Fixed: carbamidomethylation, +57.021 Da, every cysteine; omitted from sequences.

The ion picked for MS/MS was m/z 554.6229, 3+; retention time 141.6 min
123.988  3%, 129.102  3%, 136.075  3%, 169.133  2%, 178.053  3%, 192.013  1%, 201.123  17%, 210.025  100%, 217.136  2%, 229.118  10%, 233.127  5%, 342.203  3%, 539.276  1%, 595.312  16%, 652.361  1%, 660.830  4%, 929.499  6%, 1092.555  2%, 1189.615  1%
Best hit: DLLMPYSEEARPLK - 90%
Modified residues: none | Chemical formula: C74H120N18O23S | Calculated mass: 1660.8494 Da | Precursor mass error: -1.5 ppm | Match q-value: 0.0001 | Source protein: S1 motif domain-containing protein (PP_4563, Q88EA3) | Residues: 97-110 | Observed mass: 1660.847 Da | Order not fixed by the main ion series: D1-L2, S7-K14
Ions assigned:
123.988  3% <unassigned>, 129.102  3% <y1-H2O>, 136.075  3% <Imm-Y>, 169.133  2% <unassigned>, 178.053  3% <unassigned>, 192.013  1% <unassigned>, 201.123  17% <a2>, 210.025  100% <unassigned>, 217.136  2% <unassigned>, 229.118  10% <b2>, 233.127  5% <unassigned>, 342.203  3% <b3>, 539.276  1% <unassigned>, 595.312  16% <y10++>, 652.361  1% <unassigned>, 660.830  4% <y11++>, 929.499  6% <y8>, 1092.555  2% <y9>, 1189.615  1% <y10>

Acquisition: The sample is from Pseudomonas putida KT2440. Recorded for this sample: strain: PaW85 (KT2440 isogenic); material: whole cells; genotype: rluA deletion; medium: M9 glucose + casamino acids; time: mid-log phase. The protease used was trypsin. The peptides were measured on LTQ Orbitrap XL.